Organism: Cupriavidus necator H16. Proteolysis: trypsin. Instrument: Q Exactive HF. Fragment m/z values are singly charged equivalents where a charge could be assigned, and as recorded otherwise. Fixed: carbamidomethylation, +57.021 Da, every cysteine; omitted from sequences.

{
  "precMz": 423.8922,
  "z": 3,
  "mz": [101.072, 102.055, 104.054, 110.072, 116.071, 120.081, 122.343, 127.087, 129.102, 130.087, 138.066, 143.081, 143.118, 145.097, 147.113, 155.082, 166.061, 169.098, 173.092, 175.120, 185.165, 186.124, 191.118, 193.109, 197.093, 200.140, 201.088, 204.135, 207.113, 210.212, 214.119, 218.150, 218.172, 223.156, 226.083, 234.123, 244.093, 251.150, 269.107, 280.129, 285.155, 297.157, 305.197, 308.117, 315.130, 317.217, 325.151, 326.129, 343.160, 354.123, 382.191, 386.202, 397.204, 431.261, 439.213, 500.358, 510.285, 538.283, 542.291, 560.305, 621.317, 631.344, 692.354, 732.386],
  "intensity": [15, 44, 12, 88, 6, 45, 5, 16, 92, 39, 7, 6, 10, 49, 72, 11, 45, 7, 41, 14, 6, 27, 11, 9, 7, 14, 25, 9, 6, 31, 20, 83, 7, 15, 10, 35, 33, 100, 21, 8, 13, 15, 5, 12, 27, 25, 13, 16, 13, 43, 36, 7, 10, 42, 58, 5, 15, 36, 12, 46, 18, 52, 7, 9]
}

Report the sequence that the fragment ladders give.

The neutral mass calculated from the precursor m/z 423.8922 and charge 3+ is 1268.655 Da.

Stepping through the y ions from the C-terminus, beginning from water plus a proton (19.018):
y1 147.113: +128.095 = K
y2 218.150: +71.037 = A
y3 317.217: +99.067 = V
y4 431.261: +114.044 = N
y5 560.305: +129.044 = E
y6 631.344: +71.039 = A
y7 732.386: +101.042 = T
MH+ exceeds the last y ion by 537.28, corresponding to a gap that this step does not resolve

The b series goes from the N-terminus, and its starting value is a proton (1.007):
b2 251.150: +250.143 = a gap that fits H + L/I (order open)
b3 382.191: +131.041 = M
b4 439.213: +57.022 = G
b5 538.283: +99.070 = V

Combined: [250.143]MGVTAENVAK. These steps give only the mass of each gap.

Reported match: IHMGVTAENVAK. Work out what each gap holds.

- IH: calculated 250.143, observed 250.143
The whole peptide comes to 1268.655 Da, against 1268.655 measured.

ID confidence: 0.99
Ion assignments: 102.055 is Imm-E | 104.054 is Imm-M | 110.072 is Imm-H | 129.102 is y1-H2O+ | 130.087 is y1-NH3+ | 145.097 is internal TA-CO | 147.113 is y1+ | 155.082 is internal TA-H2O | 173.092 is internal TA | 186.124 is internal NV-CO | 200.140 is y2-H2O+ | 201.088 is internal AE | 214.119 is internal NV | 218.150 is y2+ | 223.156 is a2+ | 226.083 is internal EN-H2O | 244.093 is internal EN | 251.150 is b2+ | 269.107 is internal HM | 285.155 is internal NVA | 315.130 is internal AEN | 317.217 is y3+ | 325.151 is internal ENV-H2O | 326.129 is internal HMG | 343.160 is internal ENV | 382.191 is b3+ | 431.261 is y4+ | 439.213 is b4+ | 510.285 is a5+ | 538.283 is b5+ | 542.291 is y5-H2O+ | 560.305 is y5+ | 621.317 is b6-H2O+ | 631.344 is y6+ | 692.354 is b7-H2O+ | 732.386 is y7+